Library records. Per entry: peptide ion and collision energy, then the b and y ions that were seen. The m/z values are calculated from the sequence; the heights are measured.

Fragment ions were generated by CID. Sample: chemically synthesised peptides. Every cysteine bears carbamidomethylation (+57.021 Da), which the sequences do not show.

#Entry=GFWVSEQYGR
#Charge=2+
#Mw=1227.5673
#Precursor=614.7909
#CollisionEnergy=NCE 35
| Ion m/z | rel_int | Ion |
| :-: | :-: | :-: |
| 175.12 | 1 | y1 |
| 205.10 | 2 | b2 |
| 232.14 | 12 | y2 |
| 370.17 | 1 | y6 2+ |
| 391.18 | 40 | b3 |
| 395.20 | 17 | y3 |
| 490.24 | 42 | b4 |
| 512.75 | 58 | y8 2+ |
| 523.26 | 15 | y4 |
| 577.28 | 13 | b5 |
| 586.28 | 3 | y9 2+ |
| 652.30 | 23 | y5 |
| 706.32 | 9 | b6 |
| 739.34 | 100 | y6 |
| 834.38 | 13 | b7 |
| 838.41 | 42 | y7 |
| 997.44 | 16 | b8 |
| 1024.48 | 9 | y8 |
| 1054.46 | 5 | b9 |

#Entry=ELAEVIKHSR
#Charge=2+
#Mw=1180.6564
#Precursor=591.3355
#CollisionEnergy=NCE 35
| Ion m/z | rel_int | Ion |
| :-: | :-: | :-: |
| 175.12 | 4 | y1 |
| 243.13 | 8 | b2 |
| 262.15 | 18 | y2 |
| 314.17 | 7 | b3 |
| 320.70 | 2 | y5 2+ |
| 370.23 | 10 | y6 2+ |
| 392.23 | 1 | b7 2+ |
| 399.21 | 100 | y3 |
| 434.75 | 20 | y7 2+ |
| 443.21 | 15 | b4 |
| 470.27 | 55 | y8 2+ |
| 504.28 | 2 | b9 2+ |
| 526.81 | 24 | y9 2+ |
| 527.30 | 98 | y4 |
| 542.28 | 30 | b5 |
| 640.39 | 91 | y5 |
| 655.37 | 20 | b6 |
| 739.46 | 55 | y6 |
| 783.46 | 7 | b7 |
| 868.50 | 29 | y7 |
| 920.52 | 2 | b8 |
| 939.54 | 32 | y8 |
| 1007.55 | 7 | b9 |
| 1052.62 | 3 | y9 |

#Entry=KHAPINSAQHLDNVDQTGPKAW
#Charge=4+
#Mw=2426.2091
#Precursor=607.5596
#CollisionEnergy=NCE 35
| Ion m/z | rel_int | Ion |
| :-: | :-: | :-: |
| 183.12 | 1 | b5 3+ |
| 205.10 | 3 | y1 |
| 221.13 | 1 | b6 3+ |
| 250.14 | 1 | b7 3+ |
| 251.14 | 1 | y4 2+ |
| 266.16 | 1 | b2 |
| 274.17 | 1 | b5 2+ |
| 276.13 | 2 | y2 |
| 279.66 | 1 | y5 2+ |
| 316.51 | 1 | b9 3+ |
| 330.18 | 2 | y6 2+ |
| 331.19 | 1 | b6 2+ |
| 337.20 | 1 | b3 |
| 362.19 | 1 | b10 3+ |
| 394.21 | 4 | y7 2+ |
| 399.89 | 1 | b11 3+ |
| 404.23 | 1 | y3 |
| 410.23 | 1 | b8 2+ |
| 434.25 | 2 | b4 |
| 438.23 | 1 | b12 3+ |
| 451.72 | 4 | y8 2+ |
| 474.26 | 1 | b9 2+ |
| 476.24 | 5 | b13 3+ |
| 494.24 | 2 | y13 3+ |
| 501.26 | 18 | y9 2+ |
| 501.28 | 18 | y4 |
| 509.27 | 6 | b14 3+ |
| 536.93 | 1 | y14 3+ |
| 542.79 | 2 | b10 2+ |
| 547.61 | 40 | b15 3+ |
| 558.28 | 30 | y10 2+ |
| 558.30 | 30 | y5 |
| 560.61 | 2 | y15 3+ |
| 589.62 | 3 | y16 3+ |
| 590.30 | 32 | b16 3+ |
| 599.33 | 100 | b11 2+ |
| 615.79 | 1 | y11 2+ |
| 623.98 | 30 | b17 3+ |
| 642.99 | 9 | b18 3+ |
| 656.84 | 2 | b12 2+ |
| 659.35 | 21 | y6 |
| 661.38 | 1 | b6 |
| 665.33 | 1 | y18 3+ |
| 672.33 | 1 | y12 2+ |
| 675.34 | 1 | b19 3+ |
| 713.86 | 13 | b13 2+ |
| 718.03 | 8 | b20 3+ |
| 741.71 | 21 | b21 3+ |
| 748.41 | 1 | b7 |
| 763.40 | 35 | b14 2+ |
| 787.41 | 5 | y7 |
| 804.89 | 1 | y14 2+ |
| 819.45 | 1 | b8 |
| 820.91 | 28 | b15 2+ |
| 840.41 | 1 | y15 2+ |
| 884.94 | 15 | b16 2+ |
| 902.44 | 3 | y8 |
| 935.46 | 2 | b17 2+ |
| 947.51 | 1 | b9 |
| 963.97 | 2 | b18 2+ |
| 997.49 | 1 | y18 2+ |
| 1012.50 | 1 | b19 2+ |
| 1046.02 | 1 | y19 2+ |
| 1076.55 | 1 | b20 2+ |
| 1084.56 | 1 | b10 |
| 1115.55 | 1 | y10 |
| 1230.57 | 1 | y11 |

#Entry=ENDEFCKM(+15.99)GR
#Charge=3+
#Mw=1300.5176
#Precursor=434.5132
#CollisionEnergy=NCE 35
| Ion m/z | rel_int | Ion |
| :-: | :-: | :-: |
| 175.12 | 1 | y1 |
| 190.09 | 1 | y3 2+ |
| 232.14 | 6 | y2 |
| 244.09 | 1 | b2 |
| 254.14 | 27 | y4 2+ |
| 334.15 | 24 | y5 2+ |
| 359.12 | 1 | b3 |
| 379.18 | 8 | y3 |
| 407.69 | 100 | y6 2+ |
| 472.21 | 32 | y7 2+ |
| 488.16 | 1 | b4 |
| 507.27 | 1 | y4 |
| 529.72 | 41 | y8 2+ |
| 564.21 | 1 | b9 2+ |
| 586.74 | 1 | y9 2+ |
| 635.23 | 1 | b5 |
| 795.26 | 1 | b6 |
| 814.37 | 1 | y6 |
| 923.36 | 1 | b7 |

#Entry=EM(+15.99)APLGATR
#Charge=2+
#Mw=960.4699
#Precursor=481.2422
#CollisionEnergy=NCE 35
| Ion m/z | rel_int | Ion |
| :-: | :-: | :-: |
| 175.12 | 6 | y1 |
| 259.16 | 24 | y5 2+ |
| 276.17 | 70 | y2 |
| 277.09 | 14 | b2 |
| 307.68 | 50 | y6 2+ |
| 343.20 | 22 | y7 2+ |
| 347.20 | 17 | y3 |
| 348.12 | 11 | b3 |
| 404.23 | 82 | y4 |
| 416.72 | 1 | y8 2+ |
| 445.18 | 1 | b4 |
| 517.31 | 9 | y5 |
| 558.26 | 2 | b5 |
| 614.36 | 100 | y6 |
| 615.28 | 34 | b6 |
| 685.40 | 32 | y7 |
| 686.32 | 14 | b7 |
| 787.37 | 1 | b8 |
| 832.43 | 1 | y8 |

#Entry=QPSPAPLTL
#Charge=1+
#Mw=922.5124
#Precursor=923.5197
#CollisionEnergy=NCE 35
| Ion m/z | rel_int | Ion |
| :-: | :-: | :-: |
| 313.15 | 1 | b3 |
| 346.23 | 1 | y3 |
| 410.20 | 1 | b4 |
| 443.29 | 100 | y4 |
| 481.24 | 7 | b5 |
| 514.32 | 3 | y5 |
| 578.29 | 1 | b6 |
| 611.38 | 54 | y6 |
| 691.38 | 9 | b7 |
| 698.41 | 35 | y7 |
| 792.43 | 15 | b8 |
| 795.46 | 5 | y8 |

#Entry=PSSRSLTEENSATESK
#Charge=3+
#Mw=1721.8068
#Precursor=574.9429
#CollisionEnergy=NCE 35
| Ion m/z | rel_int | Ion |
| :-: | :-: | :-: |
| 182.10 | 1 | y3 2+ |
| 185.09 | 3 | b2 |
| 214.62 | 1 | b4 2+ |
| 234.14 | 25 | y2 |
| 258.13 | 2 | b5 2+ |
| 268.14 | 1 | y5 2+ |
| 272.12 | 1 | b3 |
| 314.67 | 6 | b6 2+ |
| 363.19 | 5 | y3 |
| 365.20 | 12 | b7 2+ |
| 368.68 | 2 | y7 2+ |
| 428.23 | 5 | b4 |
| 429.72 | 28 | b8 2+ |
| 433.20 | 2 | y8 2+ |
| 464.24 | 23 | y4 |
| 494.24 | 51 | b9 2+ |
| 497.72 | 4 | y9 2+ |
| 515.26 | 6 | b5 |
| 535.27 | 41 | y5 |
| 551.26 | 48 | b10 2+ |
| 594.78 | 14 | b11 2+ |
| 622.30 | 48 | y6 |
| 628.34 | 23 | b6 |
| 630.30 | 6 | b12 2+ |
| 648.30 | 2 | y12 2+ |
| 680.82 | 5 | b13 2+ |
| 726.35 | 6 | y13 2+ |
| 729.39 | 16 | b7 |
| 736.35 | 100 | y7 |
| 745.34 | 30 | b14 2+ |
| 769.87 | 32 | y14 2+ |
| 788.86 | 9 | b15 2+ |
| 813.38 | 80 | y15 2+ |
| 858.43 | 19 | b8 |
| 865.39 | 26 | y8 |
| 987.47 | 11 | b9 |
| 994.43 | 10 | y9 |
| 1095.48 | 4 | y10 |
| 1101.52 | 2 | b10 |
| 1188.55 | 1 | b11 |
| 1208.56 | 1 | y11 |
| 1259.59 | 1 | b12 |
| 1295.60 | 1 | y12 |
| 1360.63 | 1 | b13 |

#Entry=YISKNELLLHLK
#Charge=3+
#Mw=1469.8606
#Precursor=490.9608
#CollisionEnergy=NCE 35
| Ion m/z | rel_int | Ion |
| :-: | :-: | :-: |
| 147.11 | 1 | y1 |
| 199.13 | 1 | y3 2+ |
| 246.64 | 1 | b4 2+ |
| 255.67 | 1 | y4 2+ |
| 260.20 | 2 | y2 |
| 277.15 | 7 | b2 |
| 303.67 | 1 | b5 2+ |
| 312.22 | 2 | y5 2+ |
| 364.19 | 1 | b3 |
| 368.76 | 3 | y6 2+ |
| 397.26 | 4 | y3 |
| 424.73 | 3 | b7 2+ |
| 433.28 | 1 | y7 2+ |
| 481.27 | 2 | b8 2+ |
| 510.34 | 12 | y4 |
| 537.81 | 1 | b9 2+ |
| 554.35 | 1 | y9 2+ |
| 597.86 | 100 | y10 2+ |
| 606.32 | 4 | b5 |
| 606.34 | 4 | b10 2+ |
| 623.42 | 16 | y5 |
| 654.41 | 10 | y11 2+ |
| 662.88 | 4 | b11 2+ |
| 735.37 | 6 | b6 |
| 736.51 | 4 | y6 |
| 848.45 | 5 | b7 |
| 865.55 | 1 | y7 |
| 961.54 | 1 | b8 |
| 979.59 | 1 | y8 |
| 1074.62 | 1 | b9 |
| 1107.69 | 1 | y9 |
| 1211.68 | 1 | b10 |

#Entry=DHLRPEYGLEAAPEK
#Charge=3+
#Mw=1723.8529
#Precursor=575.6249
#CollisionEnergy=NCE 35
| Ion m/z | rel_int | Ion |
| :-: | :-: | :-: |
| 187.11 | 1 | y3 2+ |
| 222.63 | 1 | y4 2+ |
| 253.09 | 20 | b2 |
| 258.14 | 3 | y5 2+ |
| 261.64 | 3 | b4 2+ |
| 276.16 | 1 | y2 |
| 310.17 | 1 | b5 2+ |
| 322.67 | 1 | y6 2+ |
| 366.18 | 9 | b3 |
| 373.21 | 24 | y3 |
| 374.69 | 3 | b6 2+ |
| 379.21 | 3 | y7 2+ |
| 444.25 | 9 | y4 |
| 456.22 | 7 | b7 2+ |
| 484.73 | 17 | b8 2+ |
| 489.25 | 4 | y9 2+ |
| 515.28 | 22 | y5 |
| 522.28 | 8 | b4 |
| 541.27 | 21 | b9 2+ |
| 553.77 | 3 | y10 2+ |
| 602.30 | 6 | y11 2+ |
| 605.80 | 31 | b10 2+ |
| 641.31 | 31 | b11 2+ |
| 644.33 | 26 | y6 |
| 676.83 | 22 | b12 2+ |
| 680.35 | 27 | y12 2+ |
| 725.36 | 3 | b13 2+ |
| 736.89 | 100 | y13 2+ |
| 748.37 | 6 | b6 |
| 757.41 | 6 | y7 |
| 789.88 | 12 | b14 2+ |
| 805.42 | 1 | y14 2+ |
| 814.43 | 10 | y8 |
| 911.44 | 5 | b7 |
| 968.46 | 6 | b8 |
| 977.49 | 5 | y9 |
| 1081.54 | 5 | b9 |
| 1106.54 | 1 | y10 |
| 1203.59 | 1 | y11 |
| 1210.59 | 1 | b10 |
| 1281.62 | 1 | b11 |
| 1352.66 | 2 | b12 |